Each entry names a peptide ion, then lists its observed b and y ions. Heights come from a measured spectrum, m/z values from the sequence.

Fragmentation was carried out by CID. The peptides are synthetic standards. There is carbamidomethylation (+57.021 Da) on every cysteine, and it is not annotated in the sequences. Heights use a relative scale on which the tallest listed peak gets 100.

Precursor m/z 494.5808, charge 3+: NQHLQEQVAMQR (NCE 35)
(1179.5575, 1) [b10]|(1048.5171, 1) [b9]|(989.4833, 1) [y8]|(977.4799, 2) [b8]|(878.4115, 9) [b7]|(861.4247, 4) [y7]|(750.3529, 5) [b6]|(732.3821, 6) [y6]
(654.3117, 3) [b11^2]|(621.3104, 14) [b5]|(620.3168, 3) [y10^2]|(604.3235, 35) [y5]|(590.2824, 7) [b10^2]|(551.7873, 1) [y9^2]|(524.7621, 37) [b9^2]|(505.2551, 100) [y4]
(495.2453, 1) [y8^2]|(493.2518, 1) [b4]|(489.2436, 3) [b8^2]|(439.7094, 52) [b7^2]|(434.2180, 39) [y3]|(431.2160, 20) [y7^2]|(380.1677, 3) [b3]|(375.6801, 10) [b6^2]
(366.6947, 6) [y6^2]|(311.1588, 5) [b5^2]|(303.1775, 14) [y2]|(253.1312, 3) [y4^2]|(247.1295, 1) [b4^2]|(243.1088, 1) [b2]|(217.6126, 1) [y3^2]|(175.1190, 1) [y1]

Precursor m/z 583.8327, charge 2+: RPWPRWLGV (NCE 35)
(1049.5792, 5) [b8]|(1010.5571, 61) [y8]|(992.5577, 1) [b7]|(913.5043, 12) [y7]|(879.4736, 3) [b6]|(727.4250, 32) [y6]|(693.3943, 8) [b5]|(630.3722, 2) [y5]
(537.2932, 23) [b4]|(525.2932, 100) [b8^2]|(505.7822, 26) [y8^2]|(474.2711, 13) [y4]|(457.2558, 3) [y7^2]|(440.2405, 21) [b3]|(347.2008, 18) [b5^2]|(288.1918, 3) [y3]
(269.1502, 2) [b4^2]|(254.1611, 24) [b2]|(175.1077, 4) [y2]

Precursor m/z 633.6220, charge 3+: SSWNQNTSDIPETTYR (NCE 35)
(1359.5812, 1) [b12]|(1133.4858, 14) [b10]|(1081.5160, 1) [y9]|(1020.4017, 21) [b9]|(994.4840, 2) [y8]|(906.4134, 1) [y15^2]|(905.3748, 4) [b8]|(879.4570, 3) [y7]
(862.8973, 8) [y14^2]|(818.3428, 1) [b7]|(769.8577, 4) [y13^2]|(766.3730, 99) [y6]|(712.8362, 2) [y12^2]|(669.3203, 8) [y5]|(603.2521, 14) [b5]|(541.2617, 28) [y9^2]
(540.2776, 26) [y4]|(497.7456, 1) [y8^2]|(475.1936, 2) [b4]|(440.2322, 12) [y7^2]|(439.2299, 2) [y3]|(383.6901, 100) [y6^2]|(361.1506, 2) [b3]|(338.1823, 3) [y2]
(335.1638, 1) [y5^2]|(220.1186, 1) [y3^2]

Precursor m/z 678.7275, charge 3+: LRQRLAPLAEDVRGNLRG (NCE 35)
(1480.8230, 1) [y14]|(1367.7390, 1) [y13]|(1362.7852, 1) [b12]|(1263.7168, 12) [b11]|(1199.6492, 1) [y11]|(1148.6898, 3) [b10]|(1086.5651, 1) [y10]|(1019.6473, 1) [b9]
(1015.5280, 1) [y9]|(980.0716, 4) [b17^2]|(948.6102, 1) [b8]|(886.4854, 6) [y8]|(882.9950, 3) [y16^2]|(845.4790, 5) [b15^2]|(835.5261, 2) [b7]|(818.9657, 2) [y15^2]
(788.4575, 2) [b14^2]|(771.4584, 7) [y7]|(759.9468, 3) [b13^2]|(740.9152, 8) [y14^2]|(738.4733, 2) [b6]|(684.3731, 2) [y13^2]|(667.4362, 49) [b5]|(648.8546, 12) [y12^2]
(632.3621, 42) [b11^2]|(600.3282, 4) [y11^2]|(574.8486, 8) [b10^2]|(554.3521, 4) [b4]|(543.7861, 3) [y10^2]|(516.2889, 10) [y5]|(510.3273, 3) [b9^2]|(508.2676, 2) [y9^2]
(474.8087, 1) [b8^2]|(459.2674, 2) [y4]|(443.7463, 9) [y8^2]|(418.2667, 1) [b7^2]|(398.2510, 2) [b3]|(386.2328, 100) [y7^2]|(369.7403, 2) [b6^2]|(345.2245, 1) [y3]
(336.6986, 1) [y6^2]|(334.2217, 2) [b5^2]|(277.6797, 1) [b4^2]|(270.1924, 6) [b2]|(232.1404, 1) [y2]|(230.1373, 1) [y4^2]

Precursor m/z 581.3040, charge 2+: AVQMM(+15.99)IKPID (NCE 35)
(1090.5635, 1) [y9]|(1028.5631, 6) [b9]|(991.4951, 14) [y8]|(915.4791, 4) [b8]|(863.4365, 33) [y7]|(818.4263, 90) [b7]|(732.3961, 21) [y6]|(690.3314, 77) [b6]
(545.7854, 29) [y9^2]|(514.7852, 67) [b9^2]|(496.2512, 100) [y8^2]|(472.2766, 40) [y4]|(458.2432, 19) [b8^2]|(432.2219, 4) [y7^2]|(430.2119, 8) [b4]|(409.7168, 4) [b7^2]
(344.1816, 82) [y3]|(299.1714, 10) [b3]|(293.1840, 1) [y5^2]|(247.1288, 4) [y2]|(171.1128, 2) [b2]

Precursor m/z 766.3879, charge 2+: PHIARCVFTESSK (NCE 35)
(1434.7158, 1) [y12]|(1385.6631, 16) [b12]|(1298.6310, 29) [b11]|(1297.6569, 26) [y11]|(1211.5990, 92) [b10]|(1184.5729, 16) [y10]|(1113.5358, 10) [y9]|(1082.5564, 15) [b9]
(981.5087, 66) [b8]|(957.4346, 7) [y8]|(834.4403, 45) [b7]|(797.4039, 13) [y7]|(735.3719, 66) [b6]|(717.8616, 46) [y12^2]|(698.3356, 53) [y6]|(693.3351, 100) [b12^2]
(649.8192, 48) [b11^2]|(606.3032, 39) [b10^2]|(575.3412, 29) [b5]|(557.2715, 36) [y9^2]|(551.2672, 57) [y5]|(541.7819, 34) [b9^2]|(491.2580, 29) [b8^2]|(479.2209, 12) [y8^2]
(450.2195, 28) [y4]|(419.2401, 12) [b4]|(399.2056, 14) [y7^2]|(368.1896, 10) [b6^2]|(348.2030, 9) [b3]|(321.1768, 64) [y3]|(235.1190, 33) [b2]|(234.1448, 9) [y2]

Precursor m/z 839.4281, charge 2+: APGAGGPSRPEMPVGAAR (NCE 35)
(1509.7590, 1) [y16]|(1503.7373, 21) [b17]|(1452.7375, 1) [y15]|(1432.7002, 5) [b16]|(1381.7004, 1) [y14]|(1361.6631, 2) [b15]|(1324.6791, 1) [y13]|(1304.6416, 7) [b14]
(1267.6576, 2) [y12]|(1205.5731, 3) [b13]|(1170.6049, 2) [y11]|(1108.5204, 16) [b12]|(1083.5728, 3) [y10]|(977.4799, 51) [b11]|(927.4717, 61) [y9]|(848.4373, 3) [b10]
(830.4189, 100) [y8]|(803.9095, 18) [y17^2]|(755.3832, 62) [y16^2]|(752.3723, 8) [b17^2]|(751.3846, 26) [b9]|(726.8724, 12) [y15^2]|(716.8537, 9) [b16^2]|(701.3763, 58) [y7]
(691.3539, 10) [y14^2]|(681.3351, 8) [b15^2]|(662.8431, 9) [y13^2]|(634.3324, 6) [y12^2]|(603.2902, 4) [b13^2]|(595.2834, 3) [b8]|(570.3358, 21) [y6]|(554.7639, 2) [b12^2]
(542.2900, 4) [y10^2]|(508.2514, 2) [b7]|(489.2436, 2) [b11^2]|(473.2831, 2) [y5]|(464.2395, 1) [y9^2]|(424.7223, 1) [b10^2]|(411.1987, 3) [b6]|(376.1959, 1) [b9^2]
(374.2146, 4) [y4]|(354.1772, 1) [b5]|(317.1932, 1) [y3]|(297.1557, 2) [b4]|(246.1561, 1) [y2]

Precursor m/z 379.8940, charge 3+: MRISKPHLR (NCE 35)
(850.5258, 1) [y7]|(850.4716, 1) [b7]|(737.4417, 1) [y6]|(650.4097, 1) [y5]|(616.3599, 56) [b5]|(522.3147, 60) [y4]|(503.8171, 4) [y8^2]|(488.2650, 28) [b4]
(482.2815, 12) [b8^2]|(425.7665, 63) [y7^2]|(425.7394, 63) [b7^2]|(425.2619, 63) [y3]|(401.2329, 5) [b3]|(369.2245, 11) [y6^2]|(357.2100, 18) [b6^2]|(325.7085, 4) [y5^2]
(308.6836, 4) [b5^2]|(288.2030, 33) [y2]|(288.1489, 33) [b2]|(261.6610, 100) [y4^2]|(213.1346, 14) [y3^2]|(201.1201, 2) [b3^2]|(175.1190, 18) [y1]